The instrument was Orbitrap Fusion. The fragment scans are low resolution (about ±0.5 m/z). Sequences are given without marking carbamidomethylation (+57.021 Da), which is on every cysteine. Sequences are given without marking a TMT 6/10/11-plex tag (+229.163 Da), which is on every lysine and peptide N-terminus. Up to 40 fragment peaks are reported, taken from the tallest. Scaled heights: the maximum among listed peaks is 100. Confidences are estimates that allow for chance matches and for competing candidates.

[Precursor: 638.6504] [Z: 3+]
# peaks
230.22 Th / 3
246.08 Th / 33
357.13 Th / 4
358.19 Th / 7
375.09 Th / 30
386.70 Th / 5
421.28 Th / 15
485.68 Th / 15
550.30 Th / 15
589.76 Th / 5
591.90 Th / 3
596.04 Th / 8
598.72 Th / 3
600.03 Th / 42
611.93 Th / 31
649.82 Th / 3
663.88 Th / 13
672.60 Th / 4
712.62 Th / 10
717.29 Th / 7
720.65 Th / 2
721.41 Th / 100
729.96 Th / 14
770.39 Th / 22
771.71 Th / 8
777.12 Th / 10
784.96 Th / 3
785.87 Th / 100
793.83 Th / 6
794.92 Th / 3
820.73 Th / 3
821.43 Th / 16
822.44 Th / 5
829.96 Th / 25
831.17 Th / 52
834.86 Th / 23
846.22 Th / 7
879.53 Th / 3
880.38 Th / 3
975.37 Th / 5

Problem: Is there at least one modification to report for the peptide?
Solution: Yes, the peptide carries phosphorylation on S4.

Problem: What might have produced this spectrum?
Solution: QKGS(+79.97)EENLDEAR (prob. 0.99)

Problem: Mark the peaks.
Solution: y2 246.08, y3-H2O 357.13, y3 375.09, b3++ 386.70, b4-H3PO4++ 421.28, b5-H3PO4++ 485.68, b6-H3PO4++ 550.30, y10++ 600.03, b8-H3PO4++ 663.88, b8++ 712.62, y6 717.29, b9-H3PO4++ 721.41, y11-H3PO4++ 729.96, b9++ 770.39, b10-H3PO4++ 785.87, b11-H3PO4++ 821.43, b10++ 834.86, y7 846.22, y8 975.37